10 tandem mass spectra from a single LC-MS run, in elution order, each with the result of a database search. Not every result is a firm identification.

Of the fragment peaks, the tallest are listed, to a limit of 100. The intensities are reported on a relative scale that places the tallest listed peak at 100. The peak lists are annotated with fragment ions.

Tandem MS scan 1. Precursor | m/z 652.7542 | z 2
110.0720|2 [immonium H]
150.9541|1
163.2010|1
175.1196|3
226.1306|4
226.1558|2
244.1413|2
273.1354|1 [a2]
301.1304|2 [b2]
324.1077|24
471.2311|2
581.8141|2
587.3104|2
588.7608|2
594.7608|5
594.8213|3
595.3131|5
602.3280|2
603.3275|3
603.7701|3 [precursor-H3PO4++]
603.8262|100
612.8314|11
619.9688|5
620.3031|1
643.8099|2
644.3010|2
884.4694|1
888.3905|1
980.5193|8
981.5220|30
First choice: HYSQDC[Carbamidomethyl]SS[Phospho]IK
Reliability: outside chance
Could also be: HYSQDC[Carbamidomethyl]S[Phospho]SIK (outside chance); HYS[Phospho]QDC[Carbamidomethyl]SSIK (outside chance)
Positional isomers that this scan does not fully resolve.

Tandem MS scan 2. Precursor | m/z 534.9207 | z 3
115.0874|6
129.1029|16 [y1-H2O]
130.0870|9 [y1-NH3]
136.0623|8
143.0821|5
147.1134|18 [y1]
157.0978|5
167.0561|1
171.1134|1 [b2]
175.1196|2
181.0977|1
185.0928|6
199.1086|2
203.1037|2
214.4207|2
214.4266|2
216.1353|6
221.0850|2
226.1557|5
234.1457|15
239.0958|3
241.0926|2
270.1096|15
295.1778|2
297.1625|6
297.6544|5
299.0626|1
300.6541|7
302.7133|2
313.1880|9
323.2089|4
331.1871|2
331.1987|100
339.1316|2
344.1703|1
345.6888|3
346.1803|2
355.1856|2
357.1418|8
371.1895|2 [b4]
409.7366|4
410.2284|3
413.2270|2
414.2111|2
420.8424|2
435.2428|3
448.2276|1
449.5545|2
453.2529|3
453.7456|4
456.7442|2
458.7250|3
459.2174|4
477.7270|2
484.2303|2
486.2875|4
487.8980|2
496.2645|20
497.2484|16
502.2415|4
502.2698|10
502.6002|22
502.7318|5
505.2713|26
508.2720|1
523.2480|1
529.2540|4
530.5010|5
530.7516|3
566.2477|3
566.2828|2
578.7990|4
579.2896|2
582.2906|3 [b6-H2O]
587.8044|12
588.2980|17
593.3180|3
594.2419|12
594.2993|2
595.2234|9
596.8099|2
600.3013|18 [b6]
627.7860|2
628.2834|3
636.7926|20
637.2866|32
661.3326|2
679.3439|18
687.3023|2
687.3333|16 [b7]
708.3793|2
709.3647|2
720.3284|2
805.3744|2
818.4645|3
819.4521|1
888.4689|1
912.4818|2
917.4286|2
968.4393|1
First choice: VAAETQSPS[Phospho]LFGSTK
Reliability: uncertain
Could also be: VAAETQSPSLFGS[Phospho]TK (outside chance); VAAETQS[Phospho]PSLFGSTK (outside chance); VAAETQSPSLFGST[Phospho]K (outside chance)
Positional isomers that this scan does not fully resolve.

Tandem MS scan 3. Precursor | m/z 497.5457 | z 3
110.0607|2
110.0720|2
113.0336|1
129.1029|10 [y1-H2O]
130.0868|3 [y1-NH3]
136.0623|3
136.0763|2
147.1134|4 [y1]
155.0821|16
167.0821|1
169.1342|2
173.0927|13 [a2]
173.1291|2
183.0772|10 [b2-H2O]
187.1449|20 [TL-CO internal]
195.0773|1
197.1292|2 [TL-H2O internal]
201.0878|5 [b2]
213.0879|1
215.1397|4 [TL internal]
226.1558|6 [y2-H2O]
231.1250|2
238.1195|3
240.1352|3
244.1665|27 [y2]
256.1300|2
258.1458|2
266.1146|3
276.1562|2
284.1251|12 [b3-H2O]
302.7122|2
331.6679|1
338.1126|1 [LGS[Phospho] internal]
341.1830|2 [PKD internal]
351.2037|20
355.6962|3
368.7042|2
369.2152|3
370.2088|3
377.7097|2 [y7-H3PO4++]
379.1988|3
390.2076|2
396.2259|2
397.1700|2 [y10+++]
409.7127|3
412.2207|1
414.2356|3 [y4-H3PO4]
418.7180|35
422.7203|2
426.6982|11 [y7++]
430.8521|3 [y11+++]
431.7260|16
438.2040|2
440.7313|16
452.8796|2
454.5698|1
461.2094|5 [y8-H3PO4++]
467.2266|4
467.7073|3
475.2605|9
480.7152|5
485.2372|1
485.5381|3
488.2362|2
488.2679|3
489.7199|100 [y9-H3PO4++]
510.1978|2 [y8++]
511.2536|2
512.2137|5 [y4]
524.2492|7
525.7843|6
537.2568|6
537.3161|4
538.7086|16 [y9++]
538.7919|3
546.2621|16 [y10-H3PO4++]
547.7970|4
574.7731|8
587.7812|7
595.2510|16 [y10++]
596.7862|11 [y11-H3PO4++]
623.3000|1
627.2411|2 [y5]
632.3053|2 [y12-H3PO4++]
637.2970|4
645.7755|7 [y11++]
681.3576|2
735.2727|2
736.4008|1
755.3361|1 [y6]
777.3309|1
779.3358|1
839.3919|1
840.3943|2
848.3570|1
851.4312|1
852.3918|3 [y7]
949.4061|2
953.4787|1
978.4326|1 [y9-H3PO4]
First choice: EATLGS[Phospho]PKDTS[Phospho]PK
Reliability: favoured
Could also be: EATLGS[Phospho]PKDT[Phospho]SPK (outside chance)
Positional isomers that this scan does not fully resolve.

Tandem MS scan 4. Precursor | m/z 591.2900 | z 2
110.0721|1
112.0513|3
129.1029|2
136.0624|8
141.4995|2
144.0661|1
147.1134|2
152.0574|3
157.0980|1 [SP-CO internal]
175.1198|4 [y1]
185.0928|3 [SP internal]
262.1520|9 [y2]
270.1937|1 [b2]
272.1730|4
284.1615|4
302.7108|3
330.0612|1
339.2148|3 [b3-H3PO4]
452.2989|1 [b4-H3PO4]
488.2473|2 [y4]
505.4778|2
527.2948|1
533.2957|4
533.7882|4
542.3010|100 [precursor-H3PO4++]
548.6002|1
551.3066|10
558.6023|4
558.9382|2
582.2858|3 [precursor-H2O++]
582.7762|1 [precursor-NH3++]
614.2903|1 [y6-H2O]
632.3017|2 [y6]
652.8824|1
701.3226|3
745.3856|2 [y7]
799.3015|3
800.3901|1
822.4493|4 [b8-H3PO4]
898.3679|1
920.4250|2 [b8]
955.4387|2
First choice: RLS[Phospho]LGSPESR
Reliability: secure
Could also be: -

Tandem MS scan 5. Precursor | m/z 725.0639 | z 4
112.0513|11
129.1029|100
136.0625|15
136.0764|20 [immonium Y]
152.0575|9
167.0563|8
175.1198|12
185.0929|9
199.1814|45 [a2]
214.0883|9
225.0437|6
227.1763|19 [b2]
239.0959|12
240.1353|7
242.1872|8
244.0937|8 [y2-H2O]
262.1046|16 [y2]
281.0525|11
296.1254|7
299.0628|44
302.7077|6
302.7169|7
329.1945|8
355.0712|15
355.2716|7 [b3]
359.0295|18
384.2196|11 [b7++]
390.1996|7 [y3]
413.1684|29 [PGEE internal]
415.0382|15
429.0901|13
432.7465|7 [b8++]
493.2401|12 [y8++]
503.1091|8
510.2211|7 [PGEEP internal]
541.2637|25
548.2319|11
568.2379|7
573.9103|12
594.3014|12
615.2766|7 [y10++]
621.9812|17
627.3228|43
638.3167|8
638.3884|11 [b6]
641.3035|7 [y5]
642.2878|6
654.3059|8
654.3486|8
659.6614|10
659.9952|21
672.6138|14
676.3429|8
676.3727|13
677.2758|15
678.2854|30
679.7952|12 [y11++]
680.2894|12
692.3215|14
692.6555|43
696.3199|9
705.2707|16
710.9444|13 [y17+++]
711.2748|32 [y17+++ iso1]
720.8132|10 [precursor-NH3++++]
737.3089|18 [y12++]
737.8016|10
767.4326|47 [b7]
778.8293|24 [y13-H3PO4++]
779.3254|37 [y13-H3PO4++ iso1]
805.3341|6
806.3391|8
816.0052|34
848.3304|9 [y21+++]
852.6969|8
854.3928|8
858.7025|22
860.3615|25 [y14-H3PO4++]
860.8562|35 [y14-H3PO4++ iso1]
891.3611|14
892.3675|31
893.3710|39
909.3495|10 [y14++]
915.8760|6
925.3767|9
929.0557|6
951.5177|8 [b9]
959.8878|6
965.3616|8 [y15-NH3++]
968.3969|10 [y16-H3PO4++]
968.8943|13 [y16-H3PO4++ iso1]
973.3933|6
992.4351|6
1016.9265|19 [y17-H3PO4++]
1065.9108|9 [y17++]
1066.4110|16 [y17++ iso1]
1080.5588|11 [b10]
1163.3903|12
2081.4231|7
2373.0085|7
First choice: LLKPGEEPSEYT[Phospho]DEEDTKDHNKQD
Reliability: secure
Could also be: -

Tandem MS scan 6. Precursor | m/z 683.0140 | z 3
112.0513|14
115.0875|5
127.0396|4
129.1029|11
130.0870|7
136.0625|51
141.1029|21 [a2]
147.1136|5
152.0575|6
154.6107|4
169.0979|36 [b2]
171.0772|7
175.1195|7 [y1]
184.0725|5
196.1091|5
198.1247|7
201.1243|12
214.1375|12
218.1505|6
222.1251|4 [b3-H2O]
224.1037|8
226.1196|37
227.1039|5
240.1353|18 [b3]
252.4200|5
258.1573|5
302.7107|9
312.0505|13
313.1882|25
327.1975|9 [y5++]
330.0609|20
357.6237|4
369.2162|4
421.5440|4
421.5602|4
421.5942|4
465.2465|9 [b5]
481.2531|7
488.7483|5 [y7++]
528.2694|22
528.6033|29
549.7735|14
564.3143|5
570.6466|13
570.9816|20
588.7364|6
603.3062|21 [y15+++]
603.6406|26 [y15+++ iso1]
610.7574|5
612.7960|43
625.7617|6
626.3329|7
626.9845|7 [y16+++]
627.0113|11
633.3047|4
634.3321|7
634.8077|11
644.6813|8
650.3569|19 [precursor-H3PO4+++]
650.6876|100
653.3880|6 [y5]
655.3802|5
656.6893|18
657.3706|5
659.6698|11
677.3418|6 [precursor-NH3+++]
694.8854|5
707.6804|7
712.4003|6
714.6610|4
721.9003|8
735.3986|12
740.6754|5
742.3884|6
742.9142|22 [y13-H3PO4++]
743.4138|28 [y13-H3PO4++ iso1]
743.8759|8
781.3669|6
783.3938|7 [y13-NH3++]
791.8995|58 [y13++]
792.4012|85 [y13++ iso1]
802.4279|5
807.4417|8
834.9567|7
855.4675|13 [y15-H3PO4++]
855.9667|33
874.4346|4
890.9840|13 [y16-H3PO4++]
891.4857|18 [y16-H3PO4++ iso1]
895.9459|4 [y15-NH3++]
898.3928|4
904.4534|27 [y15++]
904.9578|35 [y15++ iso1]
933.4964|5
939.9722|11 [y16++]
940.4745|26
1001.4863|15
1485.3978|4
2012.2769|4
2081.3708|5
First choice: APAPQPPSLPDRS[Phospho]PRPQR
Reliability: probable
Could also be: -

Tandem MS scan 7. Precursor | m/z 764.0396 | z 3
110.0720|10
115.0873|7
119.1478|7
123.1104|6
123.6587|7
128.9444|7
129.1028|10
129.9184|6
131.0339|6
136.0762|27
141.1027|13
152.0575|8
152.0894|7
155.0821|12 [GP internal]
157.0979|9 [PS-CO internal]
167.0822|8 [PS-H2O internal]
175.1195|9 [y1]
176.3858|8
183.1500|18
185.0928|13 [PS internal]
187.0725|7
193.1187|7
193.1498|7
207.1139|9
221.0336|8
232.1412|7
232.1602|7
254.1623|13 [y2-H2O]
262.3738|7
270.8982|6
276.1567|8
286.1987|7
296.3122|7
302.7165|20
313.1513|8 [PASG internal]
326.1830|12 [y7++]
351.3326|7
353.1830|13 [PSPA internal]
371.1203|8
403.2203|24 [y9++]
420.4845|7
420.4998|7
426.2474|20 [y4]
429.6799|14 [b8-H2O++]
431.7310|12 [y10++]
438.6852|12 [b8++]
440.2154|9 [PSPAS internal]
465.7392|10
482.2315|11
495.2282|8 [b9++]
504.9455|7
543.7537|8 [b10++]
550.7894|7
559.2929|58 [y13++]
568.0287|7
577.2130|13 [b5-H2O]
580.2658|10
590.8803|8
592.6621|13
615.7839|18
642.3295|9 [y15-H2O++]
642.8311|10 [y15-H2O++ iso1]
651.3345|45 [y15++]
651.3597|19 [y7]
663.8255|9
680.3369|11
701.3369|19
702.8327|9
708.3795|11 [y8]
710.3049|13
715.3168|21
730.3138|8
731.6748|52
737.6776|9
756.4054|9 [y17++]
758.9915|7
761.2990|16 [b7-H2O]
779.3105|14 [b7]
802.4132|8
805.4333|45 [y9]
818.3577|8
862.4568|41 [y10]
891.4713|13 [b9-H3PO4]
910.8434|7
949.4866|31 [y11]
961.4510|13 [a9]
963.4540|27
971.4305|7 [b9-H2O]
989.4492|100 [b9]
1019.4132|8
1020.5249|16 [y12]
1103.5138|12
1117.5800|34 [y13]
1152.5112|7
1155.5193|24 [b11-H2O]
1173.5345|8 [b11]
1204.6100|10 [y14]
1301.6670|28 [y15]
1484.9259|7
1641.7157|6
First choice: SRS[Phospho]PSPSPLPSPASGPGPGAPGPR
Reliability: favoured
Could also be: SRSPS[Phospho]PSPLPSPASGPGPGAPGPR (outside chance)
Positional isomers that this scan does not fully resolve.

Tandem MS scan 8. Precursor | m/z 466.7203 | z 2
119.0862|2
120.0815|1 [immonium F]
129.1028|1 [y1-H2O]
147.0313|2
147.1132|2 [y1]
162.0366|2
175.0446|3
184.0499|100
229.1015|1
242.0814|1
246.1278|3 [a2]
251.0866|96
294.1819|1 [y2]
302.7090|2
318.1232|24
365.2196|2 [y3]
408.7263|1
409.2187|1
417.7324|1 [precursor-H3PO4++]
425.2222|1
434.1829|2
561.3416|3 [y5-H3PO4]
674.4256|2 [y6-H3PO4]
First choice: C[Carbamidomethyl]LT[Phospho]IAFK
Reliability: probable
Could also be: -

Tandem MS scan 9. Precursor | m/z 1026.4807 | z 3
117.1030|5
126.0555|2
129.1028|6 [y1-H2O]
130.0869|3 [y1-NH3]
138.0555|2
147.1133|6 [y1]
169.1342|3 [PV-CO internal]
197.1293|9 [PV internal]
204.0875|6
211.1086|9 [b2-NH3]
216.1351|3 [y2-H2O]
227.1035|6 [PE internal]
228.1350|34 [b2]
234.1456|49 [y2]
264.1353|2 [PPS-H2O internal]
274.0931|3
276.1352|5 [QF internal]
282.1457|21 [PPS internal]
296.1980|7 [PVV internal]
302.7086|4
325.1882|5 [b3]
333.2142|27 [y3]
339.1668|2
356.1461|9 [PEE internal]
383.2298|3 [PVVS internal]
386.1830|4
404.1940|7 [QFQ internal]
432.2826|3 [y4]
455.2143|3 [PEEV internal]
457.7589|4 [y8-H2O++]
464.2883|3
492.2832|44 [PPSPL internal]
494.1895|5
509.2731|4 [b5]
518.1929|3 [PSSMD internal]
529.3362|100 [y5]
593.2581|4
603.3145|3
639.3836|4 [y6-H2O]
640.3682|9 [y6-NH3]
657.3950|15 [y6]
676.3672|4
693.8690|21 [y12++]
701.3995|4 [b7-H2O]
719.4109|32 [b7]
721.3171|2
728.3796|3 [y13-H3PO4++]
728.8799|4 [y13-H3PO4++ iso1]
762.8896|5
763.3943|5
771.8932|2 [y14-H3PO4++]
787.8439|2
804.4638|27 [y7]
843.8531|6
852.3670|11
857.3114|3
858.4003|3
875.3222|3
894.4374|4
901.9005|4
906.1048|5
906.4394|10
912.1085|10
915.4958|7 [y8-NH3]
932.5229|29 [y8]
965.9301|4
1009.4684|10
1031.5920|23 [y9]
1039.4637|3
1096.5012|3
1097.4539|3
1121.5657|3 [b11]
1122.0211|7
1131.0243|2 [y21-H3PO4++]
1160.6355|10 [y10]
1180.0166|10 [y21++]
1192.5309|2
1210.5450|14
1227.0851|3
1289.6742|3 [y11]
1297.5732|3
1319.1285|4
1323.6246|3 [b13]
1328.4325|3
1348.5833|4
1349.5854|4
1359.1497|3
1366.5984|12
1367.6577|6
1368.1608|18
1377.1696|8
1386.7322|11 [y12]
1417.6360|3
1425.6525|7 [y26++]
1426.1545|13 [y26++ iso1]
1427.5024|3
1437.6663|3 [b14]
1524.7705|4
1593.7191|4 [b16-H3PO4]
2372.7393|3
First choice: VQPPSPLPSSMDSNSS[Phospho]PEEVQFQPVVSK
Reliability: probable
Could also be: -

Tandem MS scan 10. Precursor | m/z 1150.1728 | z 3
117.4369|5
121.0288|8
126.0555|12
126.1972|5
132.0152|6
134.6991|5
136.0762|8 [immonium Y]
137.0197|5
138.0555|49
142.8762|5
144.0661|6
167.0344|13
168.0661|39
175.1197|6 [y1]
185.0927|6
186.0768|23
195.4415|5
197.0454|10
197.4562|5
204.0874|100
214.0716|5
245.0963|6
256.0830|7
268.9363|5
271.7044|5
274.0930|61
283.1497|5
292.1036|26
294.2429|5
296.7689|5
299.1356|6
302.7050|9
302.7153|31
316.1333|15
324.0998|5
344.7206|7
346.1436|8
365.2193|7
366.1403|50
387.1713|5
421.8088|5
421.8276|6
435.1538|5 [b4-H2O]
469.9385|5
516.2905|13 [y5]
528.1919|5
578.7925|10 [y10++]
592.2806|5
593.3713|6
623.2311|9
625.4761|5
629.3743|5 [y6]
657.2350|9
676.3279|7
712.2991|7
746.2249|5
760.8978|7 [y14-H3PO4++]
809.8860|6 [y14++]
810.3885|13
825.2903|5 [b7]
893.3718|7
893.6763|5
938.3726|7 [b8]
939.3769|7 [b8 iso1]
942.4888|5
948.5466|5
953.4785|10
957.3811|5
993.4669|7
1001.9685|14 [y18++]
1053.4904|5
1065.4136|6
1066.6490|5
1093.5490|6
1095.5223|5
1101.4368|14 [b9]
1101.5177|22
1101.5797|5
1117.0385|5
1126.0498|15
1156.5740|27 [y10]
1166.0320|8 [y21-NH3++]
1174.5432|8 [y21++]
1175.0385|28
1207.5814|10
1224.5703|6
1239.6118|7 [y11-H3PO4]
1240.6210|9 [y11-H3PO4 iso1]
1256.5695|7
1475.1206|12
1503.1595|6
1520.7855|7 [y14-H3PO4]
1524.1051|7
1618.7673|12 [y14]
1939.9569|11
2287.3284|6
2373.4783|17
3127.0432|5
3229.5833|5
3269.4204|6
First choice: SDSYQEDIYPM[Oxidation]TPGTEPALT[Phospho]PDEWLGGINR
Reliability: probable
Could also be: -

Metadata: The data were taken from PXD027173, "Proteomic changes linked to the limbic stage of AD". Sample species: Homo sapiens. Cryostat sections lysed in SDS/DTT, alkylated, ethanol precipitated; lysines chemically acetylated with NAS-d3 for global/acetylome, or Fe(III)-IMAC phosphopeptide enrichment; tryptic digestion; nanoLC C18 on Q Exactive HF-X, top20 or top15 DDA. Sample conditions: material: brain tissue, perirhinal cortex; clinical group: Alzheimer's disease (Braak stage III-IV); extract: Fe(III)-IMAC phosphopeptide enrichment. Protein digestion was performed with trypsin. Dissociation method: HCD.